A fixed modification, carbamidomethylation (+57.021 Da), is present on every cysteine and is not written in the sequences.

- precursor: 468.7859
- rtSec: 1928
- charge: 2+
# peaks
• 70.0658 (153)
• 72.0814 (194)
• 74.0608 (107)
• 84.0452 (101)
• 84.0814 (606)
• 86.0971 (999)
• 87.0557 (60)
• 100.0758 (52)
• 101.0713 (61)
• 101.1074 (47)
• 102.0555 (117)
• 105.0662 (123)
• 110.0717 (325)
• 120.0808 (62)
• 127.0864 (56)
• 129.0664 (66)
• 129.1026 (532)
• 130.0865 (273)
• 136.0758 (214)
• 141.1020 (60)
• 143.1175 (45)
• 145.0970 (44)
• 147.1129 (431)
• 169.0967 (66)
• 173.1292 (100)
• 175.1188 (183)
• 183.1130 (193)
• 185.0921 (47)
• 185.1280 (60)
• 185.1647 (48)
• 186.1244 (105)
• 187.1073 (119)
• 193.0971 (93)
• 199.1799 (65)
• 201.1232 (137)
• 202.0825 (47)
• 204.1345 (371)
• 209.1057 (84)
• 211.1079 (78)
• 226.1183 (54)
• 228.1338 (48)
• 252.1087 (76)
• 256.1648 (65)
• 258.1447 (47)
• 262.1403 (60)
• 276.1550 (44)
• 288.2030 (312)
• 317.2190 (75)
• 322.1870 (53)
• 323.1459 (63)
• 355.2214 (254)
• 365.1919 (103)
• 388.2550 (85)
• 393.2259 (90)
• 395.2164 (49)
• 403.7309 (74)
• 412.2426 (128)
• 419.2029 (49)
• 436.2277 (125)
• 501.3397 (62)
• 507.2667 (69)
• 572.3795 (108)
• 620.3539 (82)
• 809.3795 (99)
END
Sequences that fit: {"INHAIAIGK": "99%"}
Calculated mass: 935.5553 Da
Share of listed intensity explained: 63%
Source protein: Pyruvate kinase (pyk-1, B7WNA0)
Protein positions: 872-880
Organism: Caenorhabditis elegans
Measured neutral mass: 935.557 Da
Residues the ladder does not order: none
Peak labels: {"86.0971": "immonium L/I", "84.0814": "immonium K-NH3", "129.1026": "y1-H2O+", "147.1129": "y1+", "204.1345": "y2+", "110.0717": "immonium H", "130.0865": "y1-NH3+", "355.2214": "y7++", "412.2426": "y8++", "436.2277": "b4+", "187.1073": "y2-NH3+", "572.3795": "y6+", "186.1244": "y2-H2O+", "365.1919": "b3+", "393.2259": "int HAIA", "388.2550": "y4+", "620.3539": "b6+", "211.1079": "b2-NH3+", "252.1087": "int NH", "317.2190": "y3+", "403.7309": "y8-NH3++", "256.1648": "int AIA", "323.1459": "int NHA", "501.3397": "y5+", "185.1280": "int AI", "87.0557": "immonium N", "322.1870": "int HAI", "419.2029": "b4-NH3+", "228.1338": "b2+", "101.1074": "immonium K"}

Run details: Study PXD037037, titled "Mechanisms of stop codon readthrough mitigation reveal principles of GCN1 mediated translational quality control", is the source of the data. Species listed for the study: Caenorhabditis elegans and Homo sapiens. Digestion was done with trypsin. Fragmentation by HCD; spectra measured on Q Exactive HF.